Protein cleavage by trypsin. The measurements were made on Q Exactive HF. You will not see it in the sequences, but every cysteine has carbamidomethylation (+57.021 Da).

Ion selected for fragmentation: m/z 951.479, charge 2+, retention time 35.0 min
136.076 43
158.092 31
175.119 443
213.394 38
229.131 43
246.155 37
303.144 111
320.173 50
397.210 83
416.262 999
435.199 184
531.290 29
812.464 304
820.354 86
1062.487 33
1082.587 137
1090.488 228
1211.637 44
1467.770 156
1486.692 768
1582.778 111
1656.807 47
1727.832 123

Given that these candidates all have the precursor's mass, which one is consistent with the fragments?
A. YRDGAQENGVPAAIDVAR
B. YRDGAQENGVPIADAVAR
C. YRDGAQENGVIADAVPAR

Answer: B (YRDGAQENGVPIADAVAR). The number of matched b and y ions is 13 for A, 16 for B and 13 for C.

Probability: 0.99
Fragment matches: 136.076 imm Y, 158.092 y1-NH3, 175.119 y1, 229.131 y2-NH3, 246.155 y2, 303.144 b2-NH3, 320.173 b2, 397.210 PIAD internal, 416.262 y4, 435.199 b3, 531.290 y5, 812.464 y8, 820.354 b7, 1082.587 y11, 1090.488 b10, 1211.637 y12, 1467.770 y15, 1486.692 b14, 1582.778 y16, 1656.807 b16, 1727.832 b17